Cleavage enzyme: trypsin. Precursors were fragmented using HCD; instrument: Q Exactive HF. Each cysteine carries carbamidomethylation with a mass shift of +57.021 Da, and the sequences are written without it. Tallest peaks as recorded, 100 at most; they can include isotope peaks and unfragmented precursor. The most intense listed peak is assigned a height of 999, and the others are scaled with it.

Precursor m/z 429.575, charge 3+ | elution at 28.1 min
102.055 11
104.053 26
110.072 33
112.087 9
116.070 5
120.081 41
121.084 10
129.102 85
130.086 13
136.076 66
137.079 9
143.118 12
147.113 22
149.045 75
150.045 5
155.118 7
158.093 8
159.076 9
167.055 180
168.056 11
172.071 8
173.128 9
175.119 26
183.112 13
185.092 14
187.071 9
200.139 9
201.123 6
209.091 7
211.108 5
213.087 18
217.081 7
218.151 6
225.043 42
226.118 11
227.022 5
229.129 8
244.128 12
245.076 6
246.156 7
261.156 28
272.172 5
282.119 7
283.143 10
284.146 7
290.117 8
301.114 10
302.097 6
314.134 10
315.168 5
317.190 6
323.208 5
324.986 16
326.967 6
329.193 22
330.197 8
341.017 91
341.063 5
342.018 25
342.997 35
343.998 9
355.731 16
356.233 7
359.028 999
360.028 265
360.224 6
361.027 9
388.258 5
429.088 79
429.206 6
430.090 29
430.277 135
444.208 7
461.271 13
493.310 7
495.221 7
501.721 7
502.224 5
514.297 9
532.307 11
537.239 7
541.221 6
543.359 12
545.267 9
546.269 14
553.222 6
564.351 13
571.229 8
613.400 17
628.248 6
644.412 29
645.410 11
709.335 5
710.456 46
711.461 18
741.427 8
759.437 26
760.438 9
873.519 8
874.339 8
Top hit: LNGEYPPKAVAK
Confidence in the match: 90%
Mods: none; Chemical formula: C59H95N15O17; Explained intensity: 11%; Bonds covered: 6 of 11; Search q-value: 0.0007; Observed mass: 1285.703 Da
Fragment matches: [(147.113, "y1"), (218.151, "y2"), (388.258, "y4"), (613.400, "y6"), (710.456, "y7"), (355.731, "y7²⁺"), (873.519, "y8"), (129.102, "y1-H2O"), (130.086, "y1-NH3"), (201.123, "y2-NH3"), (211.108, "b2-NH3"), (200.139, "a2"), (102.055, "imm E"), (136.076, "imm Y"), (137.079, "imm Y+i"), (356.233, "y7²⁺+i"), (711.461, "y7+i")]